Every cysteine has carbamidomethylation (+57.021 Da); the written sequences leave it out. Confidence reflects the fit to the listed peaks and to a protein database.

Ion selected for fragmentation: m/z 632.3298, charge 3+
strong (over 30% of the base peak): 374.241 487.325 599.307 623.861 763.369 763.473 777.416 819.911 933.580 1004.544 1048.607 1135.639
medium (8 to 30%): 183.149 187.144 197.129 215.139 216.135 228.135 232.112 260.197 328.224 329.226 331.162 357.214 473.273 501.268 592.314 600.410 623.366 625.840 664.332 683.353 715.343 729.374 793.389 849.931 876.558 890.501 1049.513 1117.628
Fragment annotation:
592.314 → y(6)
729.374 → y(7) +H
715.343 → y(14) 2+
793.389 → y(16) 2+ +GV
849.931 → y(17) 2+ +L
599.307 → y(18) 3+ +P
197.129 → b(2) +VP
Candidate peptides:
* VPLGVNTEGAEVHGLSMGK (0.90)
Mods: none; Chemical formula: C81H135N23O27S; Calculated mass: 1893.9618 Da; Share of listed intensity explained: 10%; Cleavages seen: 6 of 18; Protein: procollagen-proline 3-dioxygenase (P3h2, A0A8C2MV81); Species: Cricetulus griseus; Residues the ladder does not order: G4-V5, N6-V12, G14-K19
Further peaks fit a co-eluting peptide: KSDGIYIINLK, 2+, precursor 632.37. Ions: b(2) 216.135, y(2) 260.197, b(3) 331.162, y(3) 374.241, y(4) 487.325, b(5) 501.268, y(5) 600.410, b(6) 664.332, y(6) 763.473, b(7) 777.416, y(7) 876.558, b(8) 890.501, y(8) 933.580, b(9) 1004.544, y(9) 1048.607, b(10) 1117.628, y(10) 1135.639

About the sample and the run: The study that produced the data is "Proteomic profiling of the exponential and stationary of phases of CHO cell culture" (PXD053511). Sampled organism(s): Cricetulus griseus. A non-antibody-producing CHO-K1GS cell line was grown in shake flasks to compare the proteome of exponential and stationary growth phases. Cells were harvested at 96 h (exponential, n = 4 flasks) and at 168 h (stationary, n = 4 flasks) after seeding. Experimental condition: strain: CHO-K1GS (non-antibody producing); material: cell pellet; medium: CD FortiCHO with 4 mM L-glutamine; treatment: cycloheximide before harvest; dose: 100 µg/ml for 5 min; time: 96 h (exponential phase). The peptides come from proteins digested with trypsin. Spectra from Orbitrap Eclipse, fragmentation method HCD.